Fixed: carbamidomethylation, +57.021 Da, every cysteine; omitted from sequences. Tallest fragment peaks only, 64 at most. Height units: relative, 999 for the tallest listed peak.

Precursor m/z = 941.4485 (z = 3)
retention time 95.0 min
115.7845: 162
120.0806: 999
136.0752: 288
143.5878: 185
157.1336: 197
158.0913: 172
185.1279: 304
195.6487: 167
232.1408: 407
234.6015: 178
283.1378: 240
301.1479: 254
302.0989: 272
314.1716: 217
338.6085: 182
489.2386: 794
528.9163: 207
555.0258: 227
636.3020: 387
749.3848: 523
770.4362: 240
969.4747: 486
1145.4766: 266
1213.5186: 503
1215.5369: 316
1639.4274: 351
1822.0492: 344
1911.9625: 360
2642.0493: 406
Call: ALEEFMTQTAQVFLDEGYIFGAEGR (0.90)
Calculated monoisotopic mass: 2821.3269 Da | Mass error: -1.1 ppm | Backbone bonds with an ion: 7 of 24 | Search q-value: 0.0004 | Residues whose order the peaks leave open: A1-L2, E4-E16, G17-Y18, G21-E23, G24-R25
Annotated peaks: 120.0806 [F immonium], 136.0752 [Y immonium], 157.1336 [a2], 158.0913 [y1-NH3], 185.1279 [b2], 232.1408 [y2], 283.1378 [int(QTA-H2O)], 301.1479 [int(QTA)], 302.0989 [int(DEG)], 314.1716 [b3], 489.2386 [y5], 636.3020 [y6], 749.3848 [y7], 969.4747 [y9]

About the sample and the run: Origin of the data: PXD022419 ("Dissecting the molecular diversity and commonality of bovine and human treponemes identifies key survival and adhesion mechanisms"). Sample details: material: cell pellet. Protein digestion was performed with trypsin. Spectra from Q Exactive.